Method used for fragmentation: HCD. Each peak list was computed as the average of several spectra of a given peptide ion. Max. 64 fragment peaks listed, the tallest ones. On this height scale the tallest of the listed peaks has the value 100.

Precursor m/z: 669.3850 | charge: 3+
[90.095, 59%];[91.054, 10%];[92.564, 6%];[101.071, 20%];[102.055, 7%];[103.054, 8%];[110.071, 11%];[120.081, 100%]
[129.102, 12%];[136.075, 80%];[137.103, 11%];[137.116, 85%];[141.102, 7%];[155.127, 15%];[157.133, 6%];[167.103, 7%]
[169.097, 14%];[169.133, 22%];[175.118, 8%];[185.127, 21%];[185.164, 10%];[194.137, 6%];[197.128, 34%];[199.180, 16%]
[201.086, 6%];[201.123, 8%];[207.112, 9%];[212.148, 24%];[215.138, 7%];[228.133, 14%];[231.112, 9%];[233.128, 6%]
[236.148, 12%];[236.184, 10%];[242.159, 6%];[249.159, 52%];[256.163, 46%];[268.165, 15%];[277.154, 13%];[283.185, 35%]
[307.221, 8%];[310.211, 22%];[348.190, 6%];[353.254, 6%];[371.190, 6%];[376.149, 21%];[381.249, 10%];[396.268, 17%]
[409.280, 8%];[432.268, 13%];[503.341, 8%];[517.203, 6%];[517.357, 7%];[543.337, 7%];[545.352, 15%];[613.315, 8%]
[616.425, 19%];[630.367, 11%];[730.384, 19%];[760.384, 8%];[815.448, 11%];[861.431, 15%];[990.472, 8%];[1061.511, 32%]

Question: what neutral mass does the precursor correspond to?
The m/z less the proton mass (1.00728), all multiplied by 3, is 2005.133 Da.

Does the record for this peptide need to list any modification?
Yes. Present: a heavy SILAC label on K2 and a heavy SILAC label on K20.

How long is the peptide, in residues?
The peptide has 20 residues.

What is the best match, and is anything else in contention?
VK[Label:13C(6)15N(2)]APVIVQFSNGGASFIAGK[Label:13C(6)15N(2)]
Chance of being right: 99%

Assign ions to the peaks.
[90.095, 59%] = ?;[91.054, 10%] = ?;[92.564, 6%] = ?;[101.071, 20%] = immonium Q;[102.055, 7%] = ?;[103.054, 8%] = ?;[110.071, 11%] = ?;[120.081, 100%] = immonium F
[129.102, 12%] = ?;[136.075, 80%] = ?;[137.103, 11%] = ?;[137.116, 85%] = y1-H2O;[141.102, 7%] = ?;[155.127, 15%] = y1;[157.133, 6%] = ?;[167.103, 7%] = ?
[169.097, 14%] = ?;[169.133, 22%] = ?;[175.118, 8%] = ?;[185.127, 21%] = ?;[185.164, 10%] = ?;[194.137, 6%] = y2-H2O;[197.128, 34%] = ?;[199.180, 16%] = ?
[201.086, 6%] = ?;[201.123, 8%] = ?;[207.112, 9%] = ?;[212.148, 24%] = y2;[215.138, 7%] = ?;[228.133, 14%] = ?;[231.112, 9%] = ?;[233.128, 6%] = ?
[236.148, 12%] = ?;[236.184, 10%] = b2;[242.159, 6%] = ?;[249.159, 52%] = ?;[256.163, 46%] = ?;[268.165, 15%] = APV internal;[277.154, 13%] = ?;[283.185, 35%] = y3
[307.221, 8%] = b3;[310.211, 22%] = PVI internal;[348.190, 6%] = SFI internal;[353.254, 6%] = ?;[371.190, 6%] = ?;[376.149, 21%] = ?;[381.249, 10%] = APVI internal;[396.268, 17%] = y4
[409.280, 8%] = PVIV internal;[432.268, 13%] = ?;[503.341, 8%] = b5;[517.203, 6%] = ?;[517.357, 7%] = ?;[543.337, 7%] = y5;[545.352, 15%] = ?;[613.315, 8%] = ?
[616.425, 19%] = b6;[630.367, 11%] = y6;[730.384, 19%] = ?;[760.384, 8%] = ?;[815.448, 11%] = y9;[861.431, 15%] = ?;[990.472, 8%] = ?;[1061.511, 32%] = ?

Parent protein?
Fructose-bisphosphate aldolase class 2 (fbaA, P0AB71), residues 53 to 72.